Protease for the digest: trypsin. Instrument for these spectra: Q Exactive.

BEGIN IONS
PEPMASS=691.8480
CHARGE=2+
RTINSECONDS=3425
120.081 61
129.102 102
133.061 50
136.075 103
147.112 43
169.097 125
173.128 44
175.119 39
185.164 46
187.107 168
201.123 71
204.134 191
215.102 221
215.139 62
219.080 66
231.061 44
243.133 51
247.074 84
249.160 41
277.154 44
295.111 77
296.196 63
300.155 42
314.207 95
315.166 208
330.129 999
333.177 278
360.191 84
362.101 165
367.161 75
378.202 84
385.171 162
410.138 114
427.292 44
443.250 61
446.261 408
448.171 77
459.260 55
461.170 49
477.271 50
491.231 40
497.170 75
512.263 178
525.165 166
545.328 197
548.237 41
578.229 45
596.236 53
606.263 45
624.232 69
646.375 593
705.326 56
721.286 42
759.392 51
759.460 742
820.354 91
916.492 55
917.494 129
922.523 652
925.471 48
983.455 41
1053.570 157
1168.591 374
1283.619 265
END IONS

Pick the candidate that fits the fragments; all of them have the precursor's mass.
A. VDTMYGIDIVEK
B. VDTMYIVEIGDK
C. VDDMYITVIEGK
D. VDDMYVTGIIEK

C
Count of matched b and y ions: 4 for A, 4 for B, 15 for C and 10 for D.

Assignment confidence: 0.99
Marked peaks:
- 129.102: y1-H2O+
- 136.075: Y immonium
- 147.112: y1+
- 173.128: int(TV-CO)
- 187.107: a2+
- 201.123: int(TV)
- 204.134: y2+
- 215.102: b2+
- 215.139: int(IT)
- 219.080: int(DM-CO)
- 231.061: int(DD)
- 243.133: int(IE)
- 247.074: int(DM)
- 249.160: int(YI-CO)
- 277.154: int(YI)
- 295.111: int(MY)
- 296.196: int(ITV-H2O)
- 300.155: int(IEG)
- 314.207: int(ITV)
- 315.166: y3-H2O+
- 330.129: b3+
- 333.177: y3+
- 360.191: int(YIT-H2O)
- 362.101: int(DDM)
- 378.202: int(YIT)
- 410.138: int(DMY)
- 427.292: int(ITVI)
- 443.250: int(TVIE)
- 446.261: y4+
- 461.170: b4+
- 477.271: int(YITV)
- 525.165: int(DDMY)
- 545.328: y5+
- 596.236: a5+
- 624.232: b5+
- 646.375: y6+
- 759.460: y7+
- 820.354: b7-H2O+
- 922.523: y8+
- 1053.570: y9+
- 1168.591: y10+
- 1283.619: y11+